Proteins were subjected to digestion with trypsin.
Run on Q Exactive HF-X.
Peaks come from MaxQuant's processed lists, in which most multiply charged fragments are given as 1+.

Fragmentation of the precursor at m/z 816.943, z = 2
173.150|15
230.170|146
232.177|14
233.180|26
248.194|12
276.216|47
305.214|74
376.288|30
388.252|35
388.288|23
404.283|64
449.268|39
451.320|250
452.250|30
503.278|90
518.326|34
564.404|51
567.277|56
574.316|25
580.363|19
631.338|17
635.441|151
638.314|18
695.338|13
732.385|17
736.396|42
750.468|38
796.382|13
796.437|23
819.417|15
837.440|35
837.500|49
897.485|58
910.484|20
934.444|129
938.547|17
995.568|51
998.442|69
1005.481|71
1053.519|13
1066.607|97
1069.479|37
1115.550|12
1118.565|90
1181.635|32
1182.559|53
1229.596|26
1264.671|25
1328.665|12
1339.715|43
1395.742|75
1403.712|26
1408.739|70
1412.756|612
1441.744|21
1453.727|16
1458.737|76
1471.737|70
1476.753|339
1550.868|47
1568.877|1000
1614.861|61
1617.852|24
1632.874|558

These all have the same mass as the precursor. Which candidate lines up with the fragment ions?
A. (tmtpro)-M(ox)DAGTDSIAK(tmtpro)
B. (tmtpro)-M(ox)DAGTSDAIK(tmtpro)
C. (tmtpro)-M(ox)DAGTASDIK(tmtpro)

B, i.e. (tmtpro)-M(ox)DAGTSDAIK(tmtpro). In terms of matched b and y ions, the counts are 14 for A, 17 for B and 14 for C.

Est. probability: 99%
Fragment ions: 451.320 -> y1, 564.404 -> y2, 635.441 -> y3, 750.468 -> y4, 837.500 -> y5, 938.547 -> y6, 995.568 -> y7, 1066.607 -> y8, 1181.635 -> y9, 452.250 -> b1, 567.277 -> b2, 638.314 -> b3, 695.338 -> b4, 796.382 -> b5, 998.442 -> b7, 1069.479 -> b8, 1182.559 -> b9, 503.278 -> b2-CH4SO, 574.316 -> b3-CH4SO, 631.338 -> b4-CH4SO, 732.385 -> b5-CH4SO, 819.417 -> b6-CH4SO, 934.444 -> b7-CH4SO, 1005.481 -> b8-CH4SO, 1118.565 -> b9-CH4SO, 1632.874 -> precursor, 305.214 -> cleaved tag